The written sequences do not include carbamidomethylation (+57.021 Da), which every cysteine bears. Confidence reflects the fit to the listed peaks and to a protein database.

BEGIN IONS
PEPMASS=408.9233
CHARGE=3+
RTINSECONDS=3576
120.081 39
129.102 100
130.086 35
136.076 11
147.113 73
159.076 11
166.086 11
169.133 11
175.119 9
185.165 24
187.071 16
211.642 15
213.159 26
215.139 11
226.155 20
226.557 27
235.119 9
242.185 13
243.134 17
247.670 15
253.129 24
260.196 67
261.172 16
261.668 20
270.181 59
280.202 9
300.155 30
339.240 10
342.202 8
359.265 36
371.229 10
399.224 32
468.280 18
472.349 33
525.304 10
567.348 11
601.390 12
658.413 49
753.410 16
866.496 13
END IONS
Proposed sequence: PKLEVGELVLK
Match confidence: 0.99
Precursor error: -0.7 ppm
Matched intensity: 71%
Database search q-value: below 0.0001
Organism: Fervidobacterium pennivorans
Precursor neutral mass: 1223.748 Da
Residues the ladder does not order: P1-K2
Peak annotations:
147.113: y1
260.196: y2
359.265: y3
472.349: y4
601.390: y5
658.413: y6
226.155: b2
339.240: b3
468.280: b4
567.348: b5
753.410: b7
866.496: b8
129.102: y1-H2O
130.086: y1-NH3
242.185: y2-H2O
159.076: int(GE-CO)
185.165: int(LV-CO)
187.071: int(GE)
213.159: int(LV)
215.139: int(LE-CO)
243.134: int(LE)
300.155: int(GEL)
342.202: int(LEV)
371.229: int(KLE)
399.224: int(LEVG)

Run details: The biological source of the sample is Fervidobacterium pennivorans DSM 9078. Recorded for this sample: strain: DSM 9078; genome: CP003260. Digestion enzyme: trypsin. Instrument of acquisition: Orbitrap Exploris 480.